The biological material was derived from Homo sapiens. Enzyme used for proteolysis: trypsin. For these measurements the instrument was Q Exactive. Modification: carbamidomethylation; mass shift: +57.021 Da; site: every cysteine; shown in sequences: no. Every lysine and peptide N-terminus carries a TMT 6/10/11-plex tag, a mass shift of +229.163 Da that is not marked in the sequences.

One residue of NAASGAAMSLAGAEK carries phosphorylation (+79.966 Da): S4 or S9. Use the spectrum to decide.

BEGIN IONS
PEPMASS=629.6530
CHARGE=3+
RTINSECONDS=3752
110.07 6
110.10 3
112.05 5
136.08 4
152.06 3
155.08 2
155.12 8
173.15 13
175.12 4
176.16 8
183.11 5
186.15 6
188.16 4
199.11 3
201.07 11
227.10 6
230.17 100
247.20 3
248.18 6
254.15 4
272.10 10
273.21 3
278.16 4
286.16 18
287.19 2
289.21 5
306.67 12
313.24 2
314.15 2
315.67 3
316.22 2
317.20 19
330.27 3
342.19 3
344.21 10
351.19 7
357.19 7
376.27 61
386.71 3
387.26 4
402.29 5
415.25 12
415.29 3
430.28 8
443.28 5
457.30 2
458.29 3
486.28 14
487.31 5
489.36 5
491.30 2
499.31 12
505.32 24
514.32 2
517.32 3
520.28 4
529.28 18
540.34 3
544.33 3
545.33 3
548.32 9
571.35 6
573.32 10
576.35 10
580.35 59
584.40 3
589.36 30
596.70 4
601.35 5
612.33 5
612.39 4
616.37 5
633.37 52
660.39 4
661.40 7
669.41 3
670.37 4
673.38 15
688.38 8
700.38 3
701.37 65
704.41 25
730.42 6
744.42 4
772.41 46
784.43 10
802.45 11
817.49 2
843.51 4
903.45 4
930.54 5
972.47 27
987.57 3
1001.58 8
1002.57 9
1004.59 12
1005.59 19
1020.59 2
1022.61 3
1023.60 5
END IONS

The site is S9, and the peptide is written NAASGAAMS[+79.9663]LAGAEK. On the basis of b_4 at 573.32, b_6 at 701.37 and b_7 at 772.41, the site that fits is S9, not S4.

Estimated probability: 99%
Labelled peaks:
ion	m/z
tag ion	230.17
a_1	316.22
b_1	344.21
y_1	376.27
a_2	387.26
b_2	415.25
a_3	458.29
b_3	486.28
y_2-H2O	487.31
y_2	505.32
b_4	573.32
y_3	576.35
b_5-H2O	612.33
y_4	633.37
a_6	673.38
b_6	701.37
y_5	704.41
a_7	744.42
b_7	772.41
y_6	817.49
b_8	903.45
b_9-H3PO4	972.47